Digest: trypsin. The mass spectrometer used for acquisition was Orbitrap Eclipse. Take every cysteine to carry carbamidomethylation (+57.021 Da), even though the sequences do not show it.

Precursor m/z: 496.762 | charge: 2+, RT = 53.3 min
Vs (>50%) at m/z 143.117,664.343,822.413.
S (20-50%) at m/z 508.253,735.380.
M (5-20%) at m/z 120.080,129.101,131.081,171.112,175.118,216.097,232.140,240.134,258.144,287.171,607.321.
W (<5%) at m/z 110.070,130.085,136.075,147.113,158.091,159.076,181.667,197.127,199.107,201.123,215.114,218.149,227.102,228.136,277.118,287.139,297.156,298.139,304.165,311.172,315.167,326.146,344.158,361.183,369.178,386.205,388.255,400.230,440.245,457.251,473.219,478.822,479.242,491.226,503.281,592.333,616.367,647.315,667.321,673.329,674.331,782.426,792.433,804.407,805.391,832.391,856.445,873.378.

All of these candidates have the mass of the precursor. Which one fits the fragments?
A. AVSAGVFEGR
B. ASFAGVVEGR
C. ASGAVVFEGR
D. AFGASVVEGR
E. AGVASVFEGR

A, that is, AVSAGVFEGR. Looking at matched b and y ions, we get 12 for A, 4 for B, 10 for C, 3 for D and 8 for E.

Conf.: 99%
Peak assignments: 120.080 = immonium F, 131.081 = internal SA-CO, 143.117 = a2, 158.091 = y1-NH3, 159.076 = internal SA, 171.112 = b2, 175.118 = y1, 215.114 = y2-NH3, 216.097 = internal SAG, 228.136 = internal AGV, 232.140 = y2, 240.134 = b3-H2O, 258.144 = b3, 277.118 = internal FE, 304.165 = y5^2, 311.172 = b4-H2O, 315.167 = internal VSAG, 344.158 = y3-NH3, 361.183 = y3, 386.205 = b5, 491.226 = y4-NH3, 508.253 = y4, 607.321 = y5, 647.315 = y6-NH3, 664.343 = y6, 735.380 = y7, 804.407 = y8-H2O, 805.391 = y8-NH3, 822.413 = y8